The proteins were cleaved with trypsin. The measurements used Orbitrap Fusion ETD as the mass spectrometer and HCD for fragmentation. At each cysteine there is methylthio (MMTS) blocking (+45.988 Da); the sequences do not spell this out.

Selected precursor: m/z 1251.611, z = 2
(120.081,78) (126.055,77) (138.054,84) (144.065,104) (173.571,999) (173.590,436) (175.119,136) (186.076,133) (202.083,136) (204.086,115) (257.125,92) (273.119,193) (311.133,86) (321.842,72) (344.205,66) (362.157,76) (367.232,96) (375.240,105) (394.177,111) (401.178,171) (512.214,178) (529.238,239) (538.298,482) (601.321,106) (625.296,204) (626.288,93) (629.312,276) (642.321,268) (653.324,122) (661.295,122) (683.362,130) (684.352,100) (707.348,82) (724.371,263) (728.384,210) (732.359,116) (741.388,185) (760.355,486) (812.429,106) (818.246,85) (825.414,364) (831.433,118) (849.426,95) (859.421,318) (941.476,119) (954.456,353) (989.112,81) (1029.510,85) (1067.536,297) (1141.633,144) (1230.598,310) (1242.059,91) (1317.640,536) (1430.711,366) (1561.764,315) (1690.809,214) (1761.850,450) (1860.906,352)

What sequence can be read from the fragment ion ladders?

The neutral mass calculated from the precursor m/z 1251.611 and charge 2+ is 2501.207 Da.

From the C-terminus, the y series, with water plus one proton (19.018) as its origin:
y1 175.119: +156.101 = R
y3 375.240: +200.121 = a mass that would fit L/I + S, or T + V
y4 538.298: +163.058 = Y
y5 653.324: +115.026 = D
y6 724.371: +71.047 = A
y7 825.414: +101.043 = T
y8 954.456: +129.042 = E
y9 1067.536: +113.080 = L/I
y10 1230.598: +163.062 = Y
y11 1317.640: +87.042 = S
y12 1430.711: +113.071 = L/I
y13 1561.764: +131.053 = M
y14 1690.809: +129.045 = E
y15 1761.850: +71.041 = A
y16 1860.906: +99.056 = V
Spacing between the final y ion and MH+: 641.31 = an unresolved gap

Reading the b ions from the N-terminus, with a proton (1.007) as the start:
b2 202.083: +201.076 = a mass that would fit N + S
b3 273.119: +71.036 = A
b4 401.178: +128.059 = Q
b5 529.238: +128.060 = Q
b6 642.321: +113.083 = L/I
b7 741.388: +99.067 = V
b8 812.429: +71.041 = A
b9 941.476: +129.047 = E

Partial sequence: [201.076]AQQLVAEMLSYLETADY[200.121]R. Each L may be isoleucine.

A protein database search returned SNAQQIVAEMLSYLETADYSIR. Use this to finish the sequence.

- SN: calculated 201.075, observed 201.076
- SI: calculated 200.116, observed 200.121
The peptide's calculated mass is 2501.211 Da.

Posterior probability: 99%
Interpreted peaks: y1 175.119, b2 202.083, internal-QQ 257.125, b3 273.119, y3 375.240, b4 401.178, b5-NH3 512.214, b5 529.238, y4 538.298, b6-NH3 625.296, b6 642.321, y5 653.324, y6-NH3 707.348, y6 724.371, b7 741.388, b8 812.429, y7 825.414, b9 941.476, y8 954.456, y9 1067.536, y10 1230.598, y11 1317.640, y12 1430.711, y13 1561.764, y14 1690.809, y15 1761.850, y16 1860.906